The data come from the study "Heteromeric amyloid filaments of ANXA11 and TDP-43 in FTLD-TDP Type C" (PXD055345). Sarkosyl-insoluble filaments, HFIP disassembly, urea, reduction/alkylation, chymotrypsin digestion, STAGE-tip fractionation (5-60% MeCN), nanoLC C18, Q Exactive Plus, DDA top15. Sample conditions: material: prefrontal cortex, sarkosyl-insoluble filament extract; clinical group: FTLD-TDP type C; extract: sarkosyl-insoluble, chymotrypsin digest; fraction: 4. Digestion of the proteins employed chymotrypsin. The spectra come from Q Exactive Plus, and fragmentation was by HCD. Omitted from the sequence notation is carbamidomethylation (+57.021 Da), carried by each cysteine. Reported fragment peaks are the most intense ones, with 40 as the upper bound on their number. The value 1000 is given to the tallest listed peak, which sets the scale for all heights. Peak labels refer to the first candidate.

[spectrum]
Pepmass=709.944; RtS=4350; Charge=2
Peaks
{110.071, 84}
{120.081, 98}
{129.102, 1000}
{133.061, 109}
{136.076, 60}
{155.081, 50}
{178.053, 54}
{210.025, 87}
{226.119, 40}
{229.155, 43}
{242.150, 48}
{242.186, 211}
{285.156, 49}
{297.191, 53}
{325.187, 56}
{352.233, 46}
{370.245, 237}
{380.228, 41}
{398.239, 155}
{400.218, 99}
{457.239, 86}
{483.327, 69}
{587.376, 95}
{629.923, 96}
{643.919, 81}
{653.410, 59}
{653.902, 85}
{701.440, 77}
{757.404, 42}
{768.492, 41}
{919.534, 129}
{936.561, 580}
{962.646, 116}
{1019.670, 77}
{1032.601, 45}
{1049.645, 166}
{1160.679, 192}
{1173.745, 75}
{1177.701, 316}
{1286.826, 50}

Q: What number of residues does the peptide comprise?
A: Residue count: 13.

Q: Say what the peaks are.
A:
mz,ion
133.061,y1
400.218,y4
457.239,y5
936.561,y9
1049.645,y10
1177.701,y11
242.186,b2
370.245,b3
483.327,b4
962.646,b8
1019.670,b9
1173.745,b11
587.376,b11^2
1286.826,b12
643.919,b12^2
285.156,y3-18
919.534,y9-17
1160.679,y11-17
352.233,b3-18
155.081,int(GP)
242.150,int(QI)
325.187,int(LGPG)

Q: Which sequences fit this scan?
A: {"IKQIPRILGPGLN": "confident"}

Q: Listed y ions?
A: y1, y4, y5, y9, y10 and y11.

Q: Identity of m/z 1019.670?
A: For m/z 1019.670, the assignment is b9: the first 9 residues (IKQIPRILG), charge 1+.